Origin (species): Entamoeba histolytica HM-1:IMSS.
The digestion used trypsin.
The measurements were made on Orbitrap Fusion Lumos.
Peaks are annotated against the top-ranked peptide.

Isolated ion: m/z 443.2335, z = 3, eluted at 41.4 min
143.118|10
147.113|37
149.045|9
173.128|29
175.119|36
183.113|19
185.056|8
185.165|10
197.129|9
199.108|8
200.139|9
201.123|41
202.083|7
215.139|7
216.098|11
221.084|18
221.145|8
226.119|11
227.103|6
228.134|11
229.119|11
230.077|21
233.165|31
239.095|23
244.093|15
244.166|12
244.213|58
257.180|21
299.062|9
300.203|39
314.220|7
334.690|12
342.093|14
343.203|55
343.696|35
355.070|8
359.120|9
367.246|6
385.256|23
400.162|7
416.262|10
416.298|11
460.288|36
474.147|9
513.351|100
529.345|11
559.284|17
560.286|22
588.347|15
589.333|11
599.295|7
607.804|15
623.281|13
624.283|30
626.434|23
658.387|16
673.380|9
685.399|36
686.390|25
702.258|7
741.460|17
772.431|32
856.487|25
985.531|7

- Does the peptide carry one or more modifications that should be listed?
  Nope.

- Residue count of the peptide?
  A total of 11 residues.

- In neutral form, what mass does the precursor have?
  The expression (m/z − 1.00728) × 3 evaluates to 1326.679 Da.

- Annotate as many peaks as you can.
  147.113 -> y1+ +K, 416.298 -> y3+ +LR, 513.351 -> y4+ +P, 257.180 -> y4++, 626.434 -> y5+ +L, 741.460 -> y6+ +D, 856.487 -> y7+ +D, 985.531 -> y8+ +E, 607.804 -> y10++ +DN, 229.119 -> b2+ +LD, 702.258 -> b6+, 200.139 -> y3-NH3++, 599.295 -> y10-NH3++, 201.123 -> a2+, 359.120 -> int. DNE, 367.246 -> int. PLR, 474.147 -> int. DNED

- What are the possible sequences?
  {"LDNEDDLPLRK": "almost certain"}

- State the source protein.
  Calcium-regulated actin-bundling protein C-terminal domain-containing protein (EHI_004550, C4LYR5), residues 261 to 271.

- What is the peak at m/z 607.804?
  The signal at m/z 607.804 is annotated y10++: the last 10 residues (DNEDDLPLRK), charge 2+.

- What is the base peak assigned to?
  mz=513.351; ion=y4+; description=the last 4 residues (PLRK), charge 1+

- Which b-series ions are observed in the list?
  b2 and b6.